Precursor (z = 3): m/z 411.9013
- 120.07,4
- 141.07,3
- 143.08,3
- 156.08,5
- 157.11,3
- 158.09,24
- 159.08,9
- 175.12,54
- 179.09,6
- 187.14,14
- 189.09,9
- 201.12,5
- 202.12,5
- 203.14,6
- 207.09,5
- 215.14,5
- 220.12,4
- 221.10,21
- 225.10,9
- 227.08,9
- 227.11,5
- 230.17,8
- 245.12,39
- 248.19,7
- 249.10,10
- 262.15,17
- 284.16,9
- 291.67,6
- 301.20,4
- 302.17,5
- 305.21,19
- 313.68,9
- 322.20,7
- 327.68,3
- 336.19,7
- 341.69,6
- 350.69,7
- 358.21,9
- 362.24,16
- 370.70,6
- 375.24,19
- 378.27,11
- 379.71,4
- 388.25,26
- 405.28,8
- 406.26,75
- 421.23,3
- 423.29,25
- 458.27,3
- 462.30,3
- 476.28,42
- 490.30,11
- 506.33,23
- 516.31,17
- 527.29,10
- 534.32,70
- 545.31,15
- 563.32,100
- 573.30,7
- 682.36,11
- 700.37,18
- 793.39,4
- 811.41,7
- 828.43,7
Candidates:
1. (+304.21)-TQHSTLSR (0.99)
Mods: a TMTpro tag on the N-terminus
Chemical formula: C45[13C]7H89N15[15N]2O17
Calculated monoisotopic mass: 1232.6798 Da
Matched intensity: 74%
Observed mass: 1232.682 Da
Residues whose order the peaks leave open: none
Interpreted peaks:
- 120.07,4 "n/a"
- 141.07,3 "n/a"
- 143.08,3 "n/a"
- 156.08,5 "n/a"
- 157.11,3 "y1-H2O"
- 158.09,24 "y1-NH3"
- 159.08,9 "n/a"
- 175.12,54 "y1"
- 179.09,6 "n/a"
- 187.14,14 "TL-CO internal"
- 189.09,9 "ST internal"
- 201.12,5 "LS internal"
- 202.12,5 "n/a"
- 203.14,6 "n/a"
- 207.09,5 "HS-H2O internal"
- 215.14,5 "TL internal"
- 220.12,4 "n/a"
- 221.10,21 "n/a"
- 225.10,9 "HS internal"
- 227.08,9 "n/a"
- 227.11,5 "n/a"
- 230.17,8 "n/a"
- 245.12,39 "y2-NH3"
- 248.19,7 "n/a"
- 249.10,10 "n/a"
- 262.15,17 "y2"
- 284.16,9 "STL-H2O internal"
- 291.67,6 "n/a"
- 301.20,4 "n/a"
- 302.17,5 "STL internal"
- 305.21,19 "intact tag"
- 313.68,9 "n/a"
- 322.20,7 "n/a"
- 327.68,3 "b3-NH3++"
- 336.19,7 "b3++"
- 341.69,6 "y6-H2O++"
- 350.69,7 "y6++"
- 358.21,9 "y3-NH3"
- 362.24,16 "n/a"
- 370.70,6 "b4-H2O++"
- 375.24,19 "y3"
- 378.27,11 "a1"
- 379.71,4 "b4++"
- 388.25,26 "n/a"
- 405.28,8 "n/a"
- 406.26,75 "b1"
- 421.23,3 "b5-H2O++"
- 423.29,25 "n/a"
- 458.27,3 "y4-H2O"
- 462.30,3 "n/a"
- 476.28,42 "y4"
- 490.30,11 "n/a"
- 506.33,23 "a2"
- 516.31,17 "b2-H2O"
- 527.29,10 "n/a"
- 534.32,70 "b2"
- 545.31,15 "y5-H2O"
- 563.32,100 "y5"
- 573.30,7 "n/a"
- 682.36,11 "y6-H2O"
- 700.37,18 "y6"
- 793.39,4 "n/a"
- 811.41,7 "y7-NH3"
- 828.43,7 "y7"

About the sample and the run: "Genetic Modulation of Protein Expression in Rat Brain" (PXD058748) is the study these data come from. Sample species: Rattus norvegicus. Experimental condition: material: whole brain. Protein digestion was performed with trypsin. Recorded with HCD fragmentation (instrument: Orbitrap Fusion).